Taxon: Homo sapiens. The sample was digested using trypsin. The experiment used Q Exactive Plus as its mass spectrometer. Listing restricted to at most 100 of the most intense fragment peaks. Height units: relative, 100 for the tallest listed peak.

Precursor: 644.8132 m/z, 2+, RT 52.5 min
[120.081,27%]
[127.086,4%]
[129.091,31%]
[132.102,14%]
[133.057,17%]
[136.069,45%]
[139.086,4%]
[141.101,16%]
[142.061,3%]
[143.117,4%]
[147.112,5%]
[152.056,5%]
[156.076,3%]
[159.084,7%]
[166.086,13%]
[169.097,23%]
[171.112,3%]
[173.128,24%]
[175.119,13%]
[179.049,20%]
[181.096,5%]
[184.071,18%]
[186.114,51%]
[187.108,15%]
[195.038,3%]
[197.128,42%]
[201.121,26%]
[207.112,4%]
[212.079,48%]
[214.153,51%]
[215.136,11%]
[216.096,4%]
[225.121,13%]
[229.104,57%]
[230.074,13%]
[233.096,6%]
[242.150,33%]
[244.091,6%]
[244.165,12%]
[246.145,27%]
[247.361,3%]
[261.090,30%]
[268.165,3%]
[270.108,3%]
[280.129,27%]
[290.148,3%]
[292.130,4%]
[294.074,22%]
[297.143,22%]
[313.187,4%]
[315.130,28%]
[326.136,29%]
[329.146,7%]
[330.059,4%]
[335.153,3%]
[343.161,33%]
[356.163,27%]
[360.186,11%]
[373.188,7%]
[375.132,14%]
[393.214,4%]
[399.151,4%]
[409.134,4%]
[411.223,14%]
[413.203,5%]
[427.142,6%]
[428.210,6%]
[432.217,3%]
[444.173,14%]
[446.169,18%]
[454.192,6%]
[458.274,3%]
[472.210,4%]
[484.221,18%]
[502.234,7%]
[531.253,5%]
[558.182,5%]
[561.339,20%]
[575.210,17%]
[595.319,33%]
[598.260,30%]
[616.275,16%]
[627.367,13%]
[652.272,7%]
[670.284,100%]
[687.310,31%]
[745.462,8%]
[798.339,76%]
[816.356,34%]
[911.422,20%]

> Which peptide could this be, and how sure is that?
QIMENAEINNI (99%)

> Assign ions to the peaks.
132.102 -> y1, 214.153 -> a2, 225.121 -> b2-17, 242.150 -> b2, 246.145 -> y2, 315.130 -> int(ENA), 343.161 -> y3-17, 356.163 -> b3-17, 360.186 -> y3, 373.188 -> b3, 375.132 -> int(MEN), 428.210 -> int(NAEI), 444.173 -> int(ENAE), 446.169 -> int(MENA), 484.221 -> b4-18, 502.234 -> b4, 598.260 -> b5-18, 616.275 -> b5, 670.284 -> b6-17, 687.310 -> b6, 798.339 -> b7-18, 816.356 -> b7, 911.422 -> b8-18

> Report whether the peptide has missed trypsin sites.
Count: 0.

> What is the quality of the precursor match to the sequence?
Calculation gives m/z 644.8137, hence an error of -0.8 ppm.

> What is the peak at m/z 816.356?
m/z: 816.356 | Ion: b7 | Description: the first 7 residues (QIMENAE), charge 1+

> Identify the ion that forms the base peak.
You are looking at b6-17 at m/z 670.284, which corresponds to the first 6 residues (QIMENA), charge 1+ after loss of ammonia.